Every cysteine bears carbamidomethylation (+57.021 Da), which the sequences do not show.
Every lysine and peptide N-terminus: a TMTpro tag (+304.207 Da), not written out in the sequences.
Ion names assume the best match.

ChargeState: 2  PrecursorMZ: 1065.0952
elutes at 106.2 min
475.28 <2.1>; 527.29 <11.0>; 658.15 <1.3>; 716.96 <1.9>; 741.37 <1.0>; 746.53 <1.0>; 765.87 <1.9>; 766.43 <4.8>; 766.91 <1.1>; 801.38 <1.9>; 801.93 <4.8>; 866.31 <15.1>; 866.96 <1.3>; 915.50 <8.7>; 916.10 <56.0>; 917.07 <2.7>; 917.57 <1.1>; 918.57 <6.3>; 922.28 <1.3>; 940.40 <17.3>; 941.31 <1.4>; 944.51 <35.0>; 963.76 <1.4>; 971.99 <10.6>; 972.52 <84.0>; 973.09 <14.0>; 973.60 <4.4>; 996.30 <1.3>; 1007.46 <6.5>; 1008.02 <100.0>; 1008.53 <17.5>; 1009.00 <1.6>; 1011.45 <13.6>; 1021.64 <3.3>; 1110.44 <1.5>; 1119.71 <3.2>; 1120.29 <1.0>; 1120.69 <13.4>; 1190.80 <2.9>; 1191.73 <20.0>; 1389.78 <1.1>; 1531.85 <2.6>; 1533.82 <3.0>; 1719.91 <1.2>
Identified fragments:
mz,ion
475.28,b2
866.31,b6-H2O
Top candidate: AVTPNPGLYDVVAEVIAP
Posterior probability: 0.60

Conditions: Material from Streptomyces formicae was analysed. Recorded for this sample: material: whole-cell biomass; medium: SFM agar; time: 5 days growth. Proteins were digested with trypsin. MS2 spectra: CID, acquired on Orbitrap Eclipse. Expect fragment mass errors of up to 0.5 m/z.